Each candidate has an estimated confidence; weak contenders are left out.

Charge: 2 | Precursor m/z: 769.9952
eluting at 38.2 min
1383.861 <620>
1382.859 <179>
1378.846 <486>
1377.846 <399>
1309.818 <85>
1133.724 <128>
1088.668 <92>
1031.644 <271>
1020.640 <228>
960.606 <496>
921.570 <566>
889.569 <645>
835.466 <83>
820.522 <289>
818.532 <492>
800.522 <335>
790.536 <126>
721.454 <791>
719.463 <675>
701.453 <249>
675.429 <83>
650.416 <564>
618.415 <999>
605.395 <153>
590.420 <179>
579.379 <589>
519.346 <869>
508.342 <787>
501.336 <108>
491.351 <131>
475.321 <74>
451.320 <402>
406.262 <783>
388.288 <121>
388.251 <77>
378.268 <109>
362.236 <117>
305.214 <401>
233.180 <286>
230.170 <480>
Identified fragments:
mz,ion
305.214,cleaved tag
378.268,a(1)
406.262,b(1)
451.320,y(1)
491.351,a(2)
501.336,b(2)-H2O
508.342,y(2)
519.346,b(2)
579.379,y(3)
590.420,a(3)
618.415,b(3)
650.416,y(4)
701.453,b(4)-H2O
719.463,b(4)
721.454,y(5)
790.536,a(5)
800.522,b(5)-H2O
818.532,b(5)
820.522,y(6)
889.569,b(6)
921.570,y(7)
960.606,b(7)
1020.640,y(8)
1031.644,b(8)
1088.668,b(9)
1133.724,y(9)
Candidate sequences: {"[TMTpro]-TLVTVAAAGK[TMTpro]": "99%"}
Mods: a TMTpro tag on the N-terminus and a TMTpro tag on K10 | Formula: C57[13C]14H125N13[15N]4O19 | Calculated monoisotopic mass: 1537.9689 Da | Matched intensity: 78% | From protein: Transcriptional repressor protein YY1 (YY1, P25490) | Protein positions: 149-158 | Organism: Homo sapiens | Observed mass: 1537.976 Da

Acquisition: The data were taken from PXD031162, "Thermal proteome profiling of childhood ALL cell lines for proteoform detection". Biological source: Homo sapiens. Sample conditions: material: cells; health: childhood B cell precursor acute lymphoblastic leukemia; extract: soluble protein after heat treatment; fraction: 56. Digested with trypsin. Tandem mass spectra were obtained on Q Exactive HF by means of HCD fragmentation.